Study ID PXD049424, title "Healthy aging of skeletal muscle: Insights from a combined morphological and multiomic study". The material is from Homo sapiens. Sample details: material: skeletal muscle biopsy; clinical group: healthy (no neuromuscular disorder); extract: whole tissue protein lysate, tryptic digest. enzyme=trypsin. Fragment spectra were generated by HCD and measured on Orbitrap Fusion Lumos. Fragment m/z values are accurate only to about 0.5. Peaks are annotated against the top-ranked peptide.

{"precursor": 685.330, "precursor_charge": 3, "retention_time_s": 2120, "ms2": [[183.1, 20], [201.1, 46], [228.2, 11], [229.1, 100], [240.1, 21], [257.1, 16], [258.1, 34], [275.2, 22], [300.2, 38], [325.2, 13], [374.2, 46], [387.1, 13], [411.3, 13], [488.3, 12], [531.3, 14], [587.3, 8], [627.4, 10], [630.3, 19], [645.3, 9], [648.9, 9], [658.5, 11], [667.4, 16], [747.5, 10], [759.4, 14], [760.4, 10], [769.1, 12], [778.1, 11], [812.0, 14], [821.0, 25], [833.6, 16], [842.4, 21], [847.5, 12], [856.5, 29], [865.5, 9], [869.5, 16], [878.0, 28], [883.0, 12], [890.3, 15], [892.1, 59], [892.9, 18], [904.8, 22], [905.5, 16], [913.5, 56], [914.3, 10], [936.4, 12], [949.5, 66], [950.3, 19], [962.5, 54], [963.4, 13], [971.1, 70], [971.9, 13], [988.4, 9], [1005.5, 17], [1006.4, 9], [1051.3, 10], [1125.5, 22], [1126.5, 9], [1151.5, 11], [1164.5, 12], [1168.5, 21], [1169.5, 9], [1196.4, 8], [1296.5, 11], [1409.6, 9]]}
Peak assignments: y2 (275.2); y3 (374.2); y4 (531.3); y5 (630.3); y6 (759.4); y8 (1005.5); y9 (1168.5); y10 (1296.5); y10++ (648.9); y12++ (778.1); y13++ (842.4); y14++ (878.0); y15++ (913.5); y16++ (971.1); b2 (229.1); b3 (300.2); b10 (1164.5); y2-H2O (257.1); y2-NH3 (258.1); y8-NH3 (988.4); a2 (201.1); b15++ or y7 (890.3); y8 iso1 (1006.4); y9 iso1 (1169.5)
Call: IDAAEEEKYDMEVR[+0.9840]VQK
Chance of being right: 90%
Theoretical neutral mass: 2052.9674 Da; Cleavages seen: 14 of 16; Source protein: Troponin I, fast skeletal muscle (TNNI2, P48788); Residues: 72-88; Taxon: Homo sapiens